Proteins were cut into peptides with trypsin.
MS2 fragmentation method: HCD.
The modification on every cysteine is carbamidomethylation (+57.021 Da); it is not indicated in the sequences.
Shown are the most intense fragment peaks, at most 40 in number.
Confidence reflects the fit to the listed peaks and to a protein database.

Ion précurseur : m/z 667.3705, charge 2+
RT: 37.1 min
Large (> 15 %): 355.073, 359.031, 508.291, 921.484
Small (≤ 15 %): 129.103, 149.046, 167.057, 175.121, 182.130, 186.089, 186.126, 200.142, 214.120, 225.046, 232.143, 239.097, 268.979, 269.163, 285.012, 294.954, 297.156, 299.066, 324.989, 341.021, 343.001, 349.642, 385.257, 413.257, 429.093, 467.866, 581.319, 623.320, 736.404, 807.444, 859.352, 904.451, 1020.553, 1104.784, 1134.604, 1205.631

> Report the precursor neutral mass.
Multiplying (m/z − 1.00728) by 2 gives a neutral mass of 1332.726 Da.

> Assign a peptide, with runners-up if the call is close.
{"KANVNAIDYLGR": "99%"}

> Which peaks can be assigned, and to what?
| m/z | ion |
|---|---|
| 175.121 | y1 |
| 232.143 | y2 |
| 508.291 | y4 |
| 623.320 | y5 |
| 736.404 | y6 |
| 807.444 | y7 |
| 921.484 | y8 |
| 1020.553 | y9 |
| 1134.604 | y10 |
| 1205.631 | y11 |
| 200.142 | b2 |
| 413.257 | b4 |
| 904.451 | y8-NH3 |
| 182.130 | b2-H2O |
| 297.156 | b3-NH3 |
| 385.257 | a4 |